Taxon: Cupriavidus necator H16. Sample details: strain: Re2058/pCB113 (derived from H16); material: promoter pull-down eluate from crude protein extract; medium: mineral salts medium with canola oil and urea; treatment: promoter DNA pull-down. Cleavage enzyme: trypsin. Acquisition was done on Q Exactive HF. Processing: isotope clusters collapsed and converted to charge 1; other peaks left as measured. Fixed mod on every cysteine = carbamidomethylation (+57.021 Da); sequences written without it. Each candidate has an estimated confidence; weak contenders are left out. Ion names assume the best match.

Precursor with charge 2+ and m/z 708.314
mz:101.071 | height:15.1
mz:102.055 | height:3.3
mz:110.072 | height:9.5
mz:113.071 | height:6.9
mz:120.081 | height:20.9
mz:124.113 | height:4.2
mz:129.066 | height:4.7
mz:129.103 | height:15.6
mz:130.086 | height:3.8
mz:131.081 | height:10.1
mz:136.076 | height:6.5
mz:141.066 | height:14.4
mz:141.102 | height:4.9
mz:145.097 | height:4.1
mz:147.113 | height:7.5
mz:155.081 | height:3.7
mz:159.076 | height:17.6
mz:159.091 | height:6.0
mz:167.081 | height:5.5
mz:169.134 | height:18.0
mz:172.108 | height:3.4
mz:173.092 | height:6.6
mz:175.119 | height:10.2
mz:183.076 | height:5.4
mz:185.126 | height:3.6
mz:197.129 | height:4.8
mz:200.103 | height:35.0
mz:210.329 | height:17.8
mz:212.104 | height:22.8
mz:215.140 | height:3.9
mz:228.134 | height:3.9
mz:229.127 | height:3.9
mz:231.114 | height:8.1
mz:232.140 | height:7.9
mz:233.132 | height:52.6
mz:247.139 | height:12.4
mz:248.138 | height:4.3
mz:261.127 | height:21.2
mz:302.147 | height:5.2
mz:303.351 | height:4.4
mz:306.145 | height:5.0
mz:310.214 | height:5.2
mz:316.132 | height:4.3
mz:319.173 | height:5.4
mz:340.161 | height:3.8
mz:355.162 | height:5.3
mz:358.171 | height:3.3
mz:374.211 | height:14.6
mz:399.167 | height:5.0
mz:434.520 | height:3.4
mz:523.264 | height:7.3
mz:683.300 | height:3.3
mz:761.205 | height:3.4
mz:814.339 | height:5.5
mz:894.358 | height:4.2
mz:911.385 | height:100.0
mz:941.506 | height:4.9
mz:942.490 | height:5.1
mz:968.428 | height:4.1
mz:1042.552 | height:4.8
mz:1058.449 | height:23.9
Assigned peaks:
- y1 +R, 175.119
- y2 +G, 232.140
- y3 +S, 319.173
- y5 +GF, 523.264
- y6 +C, 683.300
- y7 +M, 814.339
- y8 +P, 911.385
- y9 +F, 1058.449
- b2 +GT, 159.076
- b4 +AQ, 358.171
- y3-NH3, 302.147
- y8-NH3, 894.358
- b2-H2O, 141.066
- b3-H2O, 212.104
- b4-H2O, 340.161
- a2, 131.081
- int TA-CO, 145.097
- int TA-H2O, 155.081
- int AQ-CO, 172.108
- int TA, 173.092
- int AQ, 200.103
- imm(Q), 101.071
- imm(F), 120.081
Proposed sequence: GTAQFPMCGFSGR
How sure: 99%
Alternatives: -
PTMs: only the fixed ones
Calculated mass: 1414.6122 Da
Share of listed intensity explained: 52%
Bonds covered: 9 of 12
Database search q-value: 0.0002
Order not shown by the fragments: G1-T2, A3-Q4, G9-F10